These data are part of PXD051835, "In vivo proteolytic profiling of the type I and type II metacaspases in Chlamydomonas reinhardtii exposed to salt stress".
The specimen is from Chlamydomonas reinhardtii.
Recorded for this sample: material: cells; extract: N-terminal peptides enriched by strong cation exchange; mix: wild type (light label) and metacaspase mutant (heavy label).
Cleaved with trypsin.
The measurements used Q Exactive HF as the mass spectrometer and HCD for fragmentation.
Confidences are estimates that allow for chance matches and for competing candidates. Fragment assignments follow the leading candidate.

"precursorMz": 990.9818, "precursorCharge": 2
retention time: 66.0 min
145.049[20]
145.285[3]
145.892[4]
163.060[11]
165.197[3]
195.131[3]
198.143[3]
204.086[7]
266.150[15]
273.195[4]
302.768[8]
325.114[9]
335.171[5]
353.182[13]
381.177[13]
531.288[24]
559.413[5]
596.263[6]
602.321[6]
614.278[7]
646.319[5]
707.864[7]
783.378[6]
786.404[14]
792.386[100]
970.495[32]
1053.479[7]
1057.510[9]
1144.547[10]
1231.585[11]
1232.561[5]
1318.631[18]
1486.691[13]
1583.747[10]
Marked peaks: y17 2+ 792.386; y10 970.495; y5 531.288; y14 1318.631; int(APP) 266.150; y8 786.404; int(PPAS) 353.182; y16 1486.691; b4-NH3 381.177; y13 1231.585; y12 1144.547; y17 1583.747; y11 1057.510; y17-H2O 2+ 783.378; y6 602.321; b7-NH3 646.319
Likeliest peptide: QPTAPPASSSSPSPSAPASTR
P(correct): 99%
Precursor error: -2.9 ppm | Backbone bonds with an ion: 10 of 20 | Protein: Uncharacterized protein (CHLRE_08g368750v5, A0A2K3DH30) | Species: Chlamydomonas reinhardtii | Precursor neutral mass: 1979.949 Da